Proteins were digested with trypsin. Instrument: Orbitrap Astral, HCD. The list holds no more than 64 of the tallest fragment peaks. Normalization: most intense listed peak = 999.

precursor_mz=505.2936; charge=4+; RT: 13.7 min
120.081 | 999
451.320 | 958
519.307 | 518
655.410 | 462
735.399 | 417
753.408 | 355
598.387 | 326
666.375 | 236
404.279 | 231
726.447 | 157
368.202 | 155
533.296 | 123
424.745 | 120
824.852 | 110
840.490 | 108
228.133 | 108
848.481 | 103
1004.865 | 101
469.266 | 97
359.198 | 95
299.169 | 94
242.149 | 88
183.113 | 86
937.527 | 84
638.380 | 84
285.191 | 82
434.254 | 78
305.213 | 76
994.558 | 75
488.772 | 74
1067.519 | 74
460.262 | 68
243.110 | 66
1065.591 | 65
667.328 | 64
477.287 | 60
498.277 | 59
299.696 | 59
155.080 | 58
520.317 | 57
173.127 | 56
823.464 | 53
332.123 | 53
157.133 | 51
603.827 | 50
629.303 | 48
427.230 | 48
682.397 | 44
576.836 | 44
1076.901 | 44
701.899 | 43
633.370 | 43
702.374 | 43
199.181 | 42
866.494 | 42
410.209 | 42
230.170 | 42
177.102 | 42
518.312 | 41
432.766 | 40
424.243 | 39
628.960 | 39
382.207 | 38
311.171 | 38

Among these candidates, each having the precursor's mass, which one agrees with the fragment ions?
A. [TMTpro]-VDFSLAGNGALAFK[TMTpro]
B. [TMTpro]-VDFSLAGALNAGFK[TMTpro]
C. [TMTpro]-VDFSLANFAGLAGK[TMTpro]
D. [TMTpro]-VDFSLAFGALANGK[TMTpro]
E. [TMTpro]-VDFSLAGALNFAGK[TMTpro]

[TMTpro]-VDFSLAGALNAGFK[TMTpro], choice B.

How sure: very high, 99%
Identified fragments: 120.081 is immonium F, 451.320 is y1+, 519.307 is b2+, 655.410 is y3+, 735.399 is b4-H2O+, 753.408 is b4+, 598.387 is y2+, 666.375 is b3+, 404.279 is b1+, 726.447 is y4+, 840.490 is y5+, 228.133 is int(LN), 848.481 is b5-H2O+, 299.169 is int(ALN), 242.149 is int(LAG), 937.527 is b6+, 638.380 is a3+, 305.213 is cleaved tag, 994.558 is b7+, 243.110 is int(NAG), 1065.591 is b8+, 477.287 is y6++, 299.696 is y2++, 823.464 is y5-NH3+, 576.836 is y9++, 633.370 is y10++, 866.494 is b5+